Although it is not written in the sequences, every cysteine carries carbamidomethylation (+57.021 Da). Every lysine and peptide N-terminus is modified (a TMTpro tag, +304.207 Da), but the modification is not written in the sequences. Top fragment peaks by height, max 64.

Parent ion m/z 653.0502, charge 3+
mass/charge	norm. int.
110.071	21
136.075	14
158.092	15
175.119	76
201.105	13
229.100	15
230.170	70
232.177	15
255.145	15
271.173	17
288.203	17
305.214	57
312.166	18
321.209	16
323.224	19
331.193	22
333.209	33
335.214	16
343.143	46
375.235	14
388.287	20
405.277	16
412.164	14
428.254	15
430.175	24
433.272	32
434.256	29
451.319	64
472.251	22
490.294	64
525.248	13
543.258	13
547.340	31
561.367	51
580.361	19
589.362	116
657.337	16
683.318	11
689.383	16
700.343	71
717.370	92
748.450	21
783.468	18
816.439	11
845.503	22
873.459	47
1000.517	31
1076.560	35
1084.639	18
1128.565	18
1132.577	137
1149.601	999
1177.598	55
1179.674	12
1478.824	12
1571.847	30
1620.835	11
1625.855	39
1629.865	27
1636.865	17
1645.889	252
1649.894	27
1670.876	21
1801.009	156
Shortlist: {"ELPRPGASPPAEK": "90%"}
PTMs: only the fixed ones
Elemental formula: C75[13C]14H147N19[15N]4O25
Monoisotopic mass: 1956.1290 Da
Cleavages seen: 6 of 12
From protein: GTP cyclohydrolase 1 (Gch1, Q05915)
Protein positions: 17-29
Precursor neutral mass: 1956.129 Da
Residues whose order the peaks leave open: P3-S8, P10-A11
Assigned peaks: y1 = 451.32; cleaved tag = 305.21; b2 = 547.34; b1 = 434.26; y5 = 845.50; y4 = 748.45; y2 = 580.36; b4-17 = 783.47
Probable co-eluting peptide: QGVPMNSLR [z=2] - y1 = 175.12; y2 = 288.20; y3 = 375.24; b2 = 490.29; b3 = 589.36; y6 = 717.37; y7 = 816.44; y8 = 873.46

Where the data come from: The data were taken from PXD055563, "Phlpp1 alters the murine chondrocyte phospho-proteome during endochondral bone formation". Organism(s): Mus musculus. Proteins were cut into peptides with trypsin. The experiment used Orbitrap Fusion Lumos as its mass spectrometer.